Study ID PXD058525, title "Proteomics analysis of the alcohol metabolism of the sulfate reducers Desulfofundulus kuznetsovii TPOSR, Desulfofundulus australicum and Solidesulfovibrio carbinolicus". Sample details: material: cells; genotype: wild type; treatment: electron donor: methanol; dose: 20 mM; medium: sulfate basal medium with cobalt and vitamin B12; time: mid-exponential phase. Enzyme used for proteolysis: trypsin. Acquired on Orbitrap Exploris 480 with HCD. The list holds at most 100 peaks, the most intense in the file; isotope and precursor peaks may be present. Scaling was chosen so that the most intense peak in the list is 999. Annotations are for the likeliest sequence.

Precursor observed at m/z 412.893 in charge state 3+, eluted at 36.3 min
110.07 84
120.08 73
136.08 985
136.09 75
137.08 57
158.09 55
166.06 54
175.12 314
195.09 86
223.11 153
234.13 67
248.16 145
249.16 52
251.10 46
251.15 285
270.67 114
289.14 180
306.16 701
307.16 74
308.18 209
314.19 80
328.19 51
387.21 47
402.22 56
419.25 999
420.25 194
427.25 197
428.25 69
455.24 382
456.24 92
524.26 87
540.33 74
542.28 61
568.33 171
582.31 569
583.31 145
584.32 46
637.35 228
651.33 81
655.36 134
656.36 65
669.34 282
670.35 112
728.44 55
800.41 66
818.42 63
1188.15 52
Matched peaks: 110.07: immonium H, 120.08: immonium F, 136.08: immonium Y, 137.08: immonium Y iso1, 158.09: y1-NH3+, 175.12: y1+, 195.09: int HG, 223.11: int SY-CO, 251.10: int SY, 251.15: b2+, 289.14: y2-NH3+, 306.16: y2+, 307.16: y2+ iso1, 308.18: b3+, 328.19: b6++, 402.22: y3-NH3+, 419.25: y3+, 420.25: y3+ iso1, 427.25: a4+, 428.25: a4+ iso1, 455.24: b4+, 456.24: b4+ iso1, 540.33: a5+, 568.33: b5+, 582.31: y4+, 583.31: y4+ iso1, 584.32: y4+ iso2, 637.35: b6-H2O+, 651.33: y5-H2O+, 655.36: b6+, 656.36: b6+ iso1, 669.34: y5+, 670.35: y5+ iso1, 818.42: b7+
Likeliest peptide: LHGFLSYLMR (prob. 99%)
Modifications: none | Chemical formula: C58H89N15O13S | Calculated mass: 1235.6485 Da | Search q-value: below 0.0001 | Source protein: NAD-dependent epimerase (C3Y92_03590, A0A4P6HGZ1) | Position in protein: 221-230 | Precursor neutral mass: 1235.657 Da